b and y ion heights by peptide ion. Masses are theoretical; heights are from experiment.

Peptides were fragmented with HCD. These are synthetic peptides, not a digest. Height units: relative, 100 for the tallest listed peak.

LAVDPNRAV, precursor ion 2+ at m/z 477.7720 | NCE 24
[118.086,2] "y_1+"
[185.128,79] "b_2+"
[189.123,2] "y_2+"
[278.664,26] "y_5++"
[284.197,16] "b_3+"
[336.177,3] "y_6++"
[383.714,1] "b_7++"
[385.711,19] "y_7++"
[399.224,26] "b_4+"
[419.233,5] "b_8++"
[421.230,4] "y_8++"
[459.267,2] "y_4+"
[556.320,100] "y_5+"
[671.347,74] "y_6+"
[766.421,2] "b_7+"
[770.416,85] "y_7+"
[837.458,3] "b_8+"
[841.453,24] "y_8+"

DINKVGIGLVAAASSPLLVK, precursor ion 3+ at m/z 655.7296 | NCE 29
[147.113,20] "y_1+"
[229.118,21] "b_2+"
[246.181,15] "y_2+"
[285.205,2] "y_5++"
[343.161,6] "b_3+"
[359.265,11] "y_3+"
[399.229,13] "b_8++"
[407.755,2] "y_8++"
[443.274,3] "y_9++"
[455.771,57] "b_9++"
[471.256,6] "b_4+"
[472.349,1] "y_4+"
[478.792,5] "y_10++"
[505.306,77] "b_10++"
[528.327,2] "y_11++"
[540.824,58] "b_11++"
[569.402,32] "y_5+"
[570.325,11] "b_5+"
[576.343,18] "b_12++"
[611.861,4] "b_13++"
[627.346,6] "b_6+"
[655.377,33] "b_14++"
[740.430,15] "b_7+"
[743.466,100] "y_7+"
[797.452,45] "b_8+"
[803.962,2] "b_17++"
[814.503,99] "y_8+"
[869.035,7] "y_18++"
[885.540,86] "y_9+"
[910.536,84] "b_9+"
[956.578,69] "y_10+"
[1009.604,20] "b_10+"
[1055.646,7] "y_11+"
[1080.641,10] "b_11+"
[1151.678,2] "b_12+"

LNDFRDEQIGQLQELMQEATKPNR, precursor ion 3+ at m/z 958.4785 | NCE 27
[386.215,100] "y_3+"
[514.310,25] "y_4+"
[615.357,25] "y_5+"
[658.815,25] "b_11++"
[686.394,25] "y_6+"
[779.386,25] "b_13++"
[815.437,25] "y_7+"
[843.908,75] "b_14++"
[943.496,50] "y_8+"
[1074.536,50] "y_9+"
[1131.543,50] "b_9+"
[1187.620,25] "y_10+"
[1188.564,25] "b_10+"
[1316.663,50] "y_11+"

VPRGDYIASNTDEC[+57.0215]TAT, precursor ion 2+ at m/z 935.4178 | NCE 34
[120.066,9] "y_1+"
[191.103,9] "y_2+"
[197.128,2] "b_2+"
[292.150,3] "y_3+"
[353.230,11] "b_3+"
[410.251,2] "b_4+"
[436.735,3] "b_8++"
[452.181,8] "y_4+"
[480.251,2] "b_9++"
[525.278,61] "b_5+"
[537.272,4] "b_10++"
[587.796,12] "b_11++"
[645.310,15] "b_12++"
[688.341,52] "b_6+"
[709.831,8] "b_13++"
[801.425,84] "b_7+"
[872.462,100] "b_8+"
[959.495,36] "b_9+"
[1073.537,36] "b_10+"
[1174.585,12] "b_11+"
[1289.612,67] "b_12+"
[1418.655,36] "b_13+"
[1578.685,4] "b_14+"

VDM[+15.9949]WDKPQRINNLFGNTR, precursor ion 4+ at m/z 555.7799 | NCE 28
[175.119,4] "y_1+"
[215.103,8] "b_2+"
[297.653,4] "y_5++"
[362.138,4] "b_3+"
[447.231,50] "y_4+"
[505.245,8] "b_12+++"
[594.299,54] "y_5+"
[620.327,21] "y_15+++"
[669.339,46] "y_16+++"
[707.383,8] "y_6+"
[707.681,100] "y_17+++"
[715.387,25] "y_12++"
[757.364,54] "b_12++"
[779.434,8] "y_13++"
[813.906,12] "b_13++"
[836.948,8] "y_14++"
[929.987,4] "y_15++"

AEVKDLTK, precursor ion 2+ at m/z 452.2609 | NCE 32
[147.113,43] "y_1+"
[201.087,88] "b_2+"
[248.160,23] "y_2+"
[300.155,5] "b_3+"
[302.687,4] "y_5++"
[352.221,41] "y_6++"
[361.245,25] "y_3+"
[416.742,12] "y_7++"
[476.271,45] "y_4+"
[543.277,26] "b_5+"
[604.366,76] "y_5+"
[656.361,16] "b_6+"
[703.435,100] "y_6+"
[757.409,6] "b_7+"
[832.477,15] "y_7+"

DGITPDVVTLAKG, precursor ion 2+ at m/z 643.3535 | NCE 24
[173.056,2] "b_2+"
[204.134,6] "y_2+"
[275.171,5] "y_3+"
[286.140,50] "b_3+"
[387.187,76] "b_4+"
[388.255,3] "y_4+"
[450.263,28] "y_9++"
[489.303,7] "y_5+"
[500.787,53] "y_10++"
[557.329,1] "y_11++"
[588.372,6] "y_6+"
[687.440,2] "y_7+"
[698.336,2] "b_7+"
[802.467,3] "y_8+"
[899.520,100] "y_9+"
[1000.567,52] "y_10+"
[1082.573,2] "b_11+"

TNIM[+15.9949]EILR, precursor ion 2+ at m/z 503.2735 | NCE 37
[175.119,47] "y_1+"
[216.098,100] "b_2+"
[288.203,26] "y_2+"
[329.182,7] "b_3+"
[339.186,2] "y_5++"
[395.728,3] "y_6++"
[401.287,33] "y_3+"
[476.217,1] "b_4+"
[530.330,73] "y_4+"
[677.365,57] "y_5+"
[790.449,22] "y_6+"
[904.492,3] "y_7+"

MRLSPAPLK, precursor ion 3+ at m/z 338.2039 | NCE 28
[147.113,41] "y_1+"
[179.128,9] "y_3++"
[201.120,41] "b_3++"
[244.636,9] "b_4++"
[260.197,30] "y_2+"
[263.173,9] "y_5++"
[288.149,14] "b_2+"
[293.163,15] "b_5++"
[357.250,65] "y_3+"
[401.233,10] "b_3+"
[428.287,12] "y_4+"
[488.265,100] "b_4+"
[656.355,4] "b_6+"

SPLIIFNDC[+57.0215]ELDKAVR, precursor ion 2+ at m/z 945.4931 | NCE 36
[175.119,12] "y_1+"
[185.092,26] "b_2+"
[274.187,2] "y_2+"
[298.176,100] "b_3+"
[345.224,8] "y_3+"
[411.260,39] "b_4+"
[473.319,52] "y_4+"
[524.344,8] "b_5+"
[588.346,5] "y_5+"
[610.290,2] "y_10++"
[683.825,6] "y_11++"
[701.430,9] "y_6+"
[740.367,3] "y_12++"
[830.473,4] "y_7+"
[990.504,28] "y_8+"
[1105.531,14] "y_9+"
[1219.574,25] "y_10+"
[1366.642,45] "y_11+"
[1479.726,29] "y_12+"
[1592.810,4] "y_13+"

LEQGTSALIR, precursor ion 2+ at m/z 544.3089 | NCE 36
[175.119,28] "y_1+"
[243.134,27] "b_2+"
[288.203,15] "y_2+"
[371.193,2] "b_3+"
[401.287,24] "y_3+"
[472.324,25] "y_4+"
[559.356,39] "y_5+"
[660.404,24] "y_6+"
[717.425,100] "y_7+"
[845.484,86] "y_8+"
[974.527,16] "y_9+"

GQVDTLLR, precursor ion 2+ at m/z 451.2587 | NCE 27
[175.119,7] "y_1+"
[186.087,81] "b_2+"
[285.156,7] "b_3+"
[288.203,8] "y_2+"
[401.287,8] "y_3+"
[502.335,29] "y_4+"
[617.362,75] "y_5+"
[716.430,100] "y_6+"